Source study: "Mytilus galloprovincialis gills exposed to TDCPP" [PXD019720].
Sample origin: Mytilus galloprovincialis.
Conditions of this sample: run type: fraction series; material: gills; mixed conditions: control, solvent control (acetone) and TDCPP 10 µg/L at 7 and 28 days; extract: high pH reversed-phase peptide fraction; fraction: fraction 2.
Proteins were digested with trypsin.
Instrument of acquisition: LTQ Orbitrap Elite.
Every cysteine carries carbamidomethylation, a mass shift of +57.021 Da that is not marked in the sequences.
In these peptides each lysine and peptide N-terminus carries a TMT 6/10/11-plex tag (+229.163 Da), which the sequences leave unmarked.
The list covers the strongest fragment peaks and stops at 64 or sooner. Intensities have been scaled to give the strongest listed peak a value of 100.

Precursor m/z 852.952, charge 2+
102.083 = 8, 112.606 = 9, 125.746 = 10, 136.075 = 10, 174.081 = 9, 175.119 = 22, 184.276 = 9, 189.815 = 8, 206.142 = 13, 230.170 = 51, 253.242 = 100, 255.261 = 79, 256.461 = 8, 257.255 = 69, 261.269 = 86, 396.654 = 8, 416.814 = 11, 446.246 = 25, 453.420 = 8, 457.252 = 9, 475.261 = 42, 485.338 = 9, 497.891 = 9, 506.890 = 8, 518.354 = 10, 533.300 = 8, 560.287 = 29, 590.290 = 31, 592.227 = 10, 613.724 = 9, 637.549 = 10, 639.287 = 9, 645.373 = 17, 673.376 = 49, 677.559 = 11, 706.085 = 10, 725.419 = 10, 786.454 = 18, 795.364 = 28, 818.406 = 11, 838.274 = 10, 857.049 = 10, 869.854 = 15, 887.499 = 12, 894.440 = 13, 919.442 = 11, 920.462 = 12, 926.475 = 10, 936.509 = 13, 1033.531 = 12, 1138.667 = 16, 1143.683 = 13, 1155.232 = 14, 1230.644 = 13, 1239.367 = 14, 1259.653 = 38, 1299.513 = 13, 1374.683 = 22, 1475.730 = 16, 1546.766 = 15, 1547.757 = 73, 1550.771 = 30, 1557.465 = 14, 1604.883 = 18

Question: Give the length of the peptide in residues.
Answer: Peptide length = 13 residues.

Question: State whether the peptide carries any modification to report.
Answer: No modification to report.

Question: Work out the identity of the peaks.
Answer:
175.119: y1
230.170: tag ion
446.246: b2
457.252: y4-18
475.261: y4
560.287: b3
590.290: y5
645.373: a4
673.376: b4
786.454: b5
818.406: y7
887.499: b6
919.442: y8
1230.644: b9
1259.653: y11
1374.683: y12

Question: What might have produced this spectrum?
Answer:
1) TDNILTLDDQATR, probability 0.99

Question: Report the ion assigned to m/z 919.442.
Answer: That peak, m/z 919.442, is y8: the last 8 residues (TLDDQATR), charge 1+.